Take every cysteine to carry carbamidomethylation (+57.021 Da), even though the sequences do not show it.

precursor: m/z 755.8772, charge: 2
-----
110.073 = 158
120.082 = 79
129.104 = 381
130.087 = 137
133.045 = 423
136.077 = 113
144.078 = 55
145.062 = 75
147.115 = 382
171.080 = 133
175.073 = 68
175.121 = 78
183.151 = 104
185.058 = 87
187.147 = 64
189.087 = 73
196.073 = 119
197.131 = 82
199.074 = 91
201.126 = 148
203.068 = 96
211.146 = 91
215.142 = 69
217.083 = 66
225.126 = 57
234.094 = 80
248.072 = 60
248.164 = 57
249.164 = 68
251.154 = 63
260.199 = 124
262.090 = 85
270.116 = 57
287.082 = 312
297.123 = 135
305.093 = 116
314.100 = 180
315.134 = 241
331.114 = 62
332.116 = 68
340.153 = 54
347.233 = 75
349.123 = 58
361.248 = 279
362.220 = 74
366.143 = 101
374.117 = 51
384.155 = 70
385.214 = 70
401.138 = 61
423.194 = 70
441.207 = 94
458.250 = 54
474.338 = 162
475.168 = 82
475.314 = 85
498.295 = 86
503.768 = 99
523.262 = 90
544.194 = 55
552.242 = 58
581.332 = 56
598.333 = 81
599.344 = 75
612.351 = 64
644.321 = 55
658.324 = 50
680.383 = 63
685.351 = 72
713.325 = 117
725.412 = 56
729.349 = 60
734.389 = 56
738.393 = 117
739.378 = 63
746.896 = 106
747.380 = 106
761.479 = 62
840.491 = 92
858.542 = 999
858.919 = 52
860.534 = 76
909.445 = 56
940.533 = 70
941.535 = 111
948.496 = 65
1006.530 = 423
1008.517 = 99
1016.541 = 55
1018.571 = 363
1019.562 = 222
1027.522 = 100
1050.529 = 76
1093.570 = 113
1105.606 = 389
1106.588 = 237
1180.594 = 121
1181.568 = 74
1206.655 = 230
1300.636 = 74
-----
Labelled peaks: 147.12 y1 +K, 260.20 y2 +L, 361.25 y3 +T, 474.34 y4 +I, 761.48 y7 +SSI, 858.54 y8 +P, 1018.57 y9 +C, 1105.61 y10 +S, 1206.66 y11 +T, 145.06 b2 +GS, 305.09 b3 +C, 129.10 y1-H2O, 130.09 y1-NH3, 287.08 b3-H2O, 475.17 b5-H2O, 349.12 int SCT, 385.21 int PSSI, 498.30 int PSSII, 599.34 int PSSIIT, 133.05 C(cam) immonium
ID: GSCTSCPSSIITLK [0.99]
Molecular formula: C61H107N17O23S2
Calculated monoisotopic mass: 1509.7167 Da
Error: +15.3 ppm
Bond coverage: 10 of 13
Species: Homo sapiens
Precursor neutral mass: 1509.740 Da
Termini: one end was not made by the enzyme
Residues whose order the peaks leave open: G1-S2, S8-I10

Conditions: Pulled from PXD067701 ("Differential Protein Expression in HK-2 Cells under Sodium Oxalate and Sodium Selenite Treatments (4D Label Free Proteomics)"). Sample organism: Homo sapiens. Sample conditions: strain: HK-2; material: cells. enzyme=trypsin. Acquired on Q Exactive with HCD.